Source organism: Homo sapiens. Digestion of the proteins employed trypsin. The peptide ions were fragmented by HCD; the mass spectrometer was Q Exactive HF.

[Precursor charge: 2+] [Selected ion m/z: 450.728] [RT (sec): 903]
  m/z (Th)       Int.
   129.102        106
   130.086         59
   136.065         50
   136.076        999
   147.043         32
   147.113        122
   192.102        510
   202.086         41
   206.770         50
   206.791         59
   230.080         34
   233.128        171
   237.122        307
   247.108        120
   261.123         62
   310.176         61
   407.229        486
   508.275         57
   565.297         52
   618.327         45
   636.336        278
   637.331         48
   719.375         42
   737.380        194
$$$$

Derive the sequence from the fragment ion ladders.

Precursor at m/z 450.728 and 2+, hence neutral mass 899.441 Da.

y ladder from the C-terminus, baseline water + proton = 19.018:
y1 147.113: +128.095 = K
y2 310.176: +163.063 = Y
y3 407.229: +97.053 = P
y4 508.275: +101.046 = T
y5 565.297: +57.022 = G
y6 636.336: +71.039 = A
y7 737.380: +101.044 = T
Beyond the last y ion, up to the whole peptide (MH+): 163.07 = Y

With a calculated mass of 899.439 Da, YTAGTPYK is the matched peptide.

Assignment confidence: almost certain
Peak annotations:
y1-H2O	129.102
y1-NH3	130.086
imm. Y	136.076
y1	147.113
internal PY-CO	233.128
a2	237.122
b2-H2O	247.108
internal PY	261.123
y2	310.176
y3	407.229
y4	508.275
y5	565.297
y6-H2O	618.327
y6	636.336
y7-H2O	719.375
y7	737.380